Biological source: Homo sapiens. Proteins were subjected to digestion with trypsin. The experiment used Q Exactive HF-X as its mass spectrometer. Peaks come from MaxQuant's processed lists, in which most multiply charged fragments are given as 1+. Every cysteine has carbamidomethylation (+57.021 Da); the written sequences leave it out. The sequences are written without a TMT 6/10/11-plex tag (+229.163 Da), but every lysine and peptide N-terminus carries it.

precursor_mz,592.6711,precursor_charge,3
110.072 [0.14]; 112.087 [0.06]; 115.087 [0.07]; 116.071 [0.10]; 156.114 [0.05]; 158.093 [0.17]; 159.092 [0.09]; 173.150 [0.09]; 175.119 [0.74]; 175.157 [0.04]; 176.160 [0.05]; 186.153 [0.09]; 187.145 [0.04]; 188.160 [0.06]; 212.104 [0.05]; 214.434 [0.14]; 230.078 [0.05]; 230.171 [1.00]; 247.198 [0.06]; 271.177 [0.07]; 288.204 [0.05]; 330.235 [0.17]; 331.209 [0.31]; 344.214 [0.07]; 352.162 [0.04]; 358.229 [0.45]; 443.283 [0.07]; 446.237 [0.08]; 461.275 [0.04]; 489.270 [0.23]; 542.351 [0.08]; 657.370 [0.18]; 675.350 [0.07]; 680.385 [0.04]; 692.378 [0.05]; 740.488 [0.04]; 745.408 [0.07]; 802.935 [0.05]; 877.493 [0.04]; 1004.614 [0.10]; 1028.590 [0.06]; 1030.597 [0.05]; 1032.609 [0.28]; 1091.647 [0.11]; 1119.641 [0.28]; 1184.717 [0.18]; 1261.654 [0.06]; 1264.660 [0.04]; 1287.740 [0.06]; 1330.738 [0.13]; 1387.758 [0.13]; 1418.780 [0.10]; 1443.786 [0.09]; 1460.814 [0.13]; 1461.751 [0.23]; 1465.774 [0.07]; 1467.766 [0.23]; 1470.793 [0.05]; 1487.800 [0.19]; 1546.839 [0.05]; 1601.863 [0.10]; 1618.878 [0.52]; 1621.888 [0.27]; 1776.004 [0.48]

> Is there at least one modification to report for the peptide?
No, none.

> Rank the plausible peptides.
QMWKSPNGTIR (0.99)

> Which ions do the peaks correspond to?
* 112.09 = Imm-R-NH3
* 158.09 = y1-NH3
* 159.09 = Imm-W
* 175.12 = y1
* 230.17 = whole tag
* 271.18 = y2-NH3
* 288.20 = y2
* 330.24 = a1
* 358.23 = b1
* 461.28 = a2
* 489.27 = b2
* 542.35 = int(KSP)
* 657.37 = y6
* 675.35 = b3
* 1004.61 = a4
* 1032.61 = b4
* 1091.65 = a5
* 1119.64 = b5
* 1287.74 = y9
* 1330.74 = b7
* 1387.76 = b8
* 1418.78 = y10
* 1470.79 = b9-H2O
* 1776.00 = p

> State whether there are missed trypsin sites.
Yes, 1: after K4.

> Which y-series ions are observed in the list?
y1, y2, y6, y9 and y10.

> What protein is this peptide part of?
Isocitrate dehydrogenase [NADP] cytoplasmic (IDH1, O75874), residues 90 to 100.

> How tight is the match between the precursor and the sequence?
Calculated m/z: 592.6712; error: -0.2 ppm.